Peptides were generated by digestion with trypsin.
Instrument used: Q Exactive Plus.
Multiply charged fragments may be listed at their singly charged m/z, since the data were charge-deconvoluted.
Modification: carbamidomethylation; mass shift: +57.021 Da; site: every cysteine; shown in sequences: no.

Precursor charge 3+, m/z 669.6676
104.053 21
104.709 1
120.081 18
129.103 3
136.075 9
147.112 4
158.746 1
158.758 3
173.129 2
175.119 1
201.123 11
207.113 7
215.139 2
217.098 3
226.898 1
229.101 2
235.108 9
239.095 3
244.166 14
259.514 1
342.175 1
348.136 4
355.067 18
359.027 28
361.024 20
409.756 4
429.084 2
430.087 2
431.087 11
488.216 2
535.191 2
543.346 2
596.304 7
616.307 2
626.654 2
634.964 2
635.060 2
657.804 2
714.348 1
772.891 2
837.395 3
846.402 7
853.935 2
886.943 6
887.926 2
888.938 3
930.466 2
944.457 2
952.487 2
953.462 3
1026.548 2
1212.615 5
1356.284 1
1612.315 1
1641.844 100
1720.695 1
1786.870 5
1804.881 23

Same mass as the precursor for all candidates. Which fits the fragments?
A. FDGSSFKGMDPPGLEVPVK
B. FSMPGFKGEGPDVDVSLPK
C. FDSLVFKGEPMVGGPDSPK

B, i.e. FSMPGFKGEGPDVDVSLPK. Compare the matched b and y ions: 2 for A, 10 for B and 4 for C.

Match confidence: 99%
Fragment matches:
147.112 → y1
244.166 → y2
543.346 → y5
1026.548 → y10
1212.615 → y12
772.891 → y15^2
1641.844 → y16
886.943 → y17^2
930.466 → y18^2
235.108 → b2
129.103 → y1-18
952.487 → y9-17
217.098 → b2-18
348.136 → b3-18
207.113 → a2
173.129 → int SL-28
201.123 → int SL
229.101 → int MP
616.307 → int PGFKGE
104.053 → immonium M
120.081 → immonium F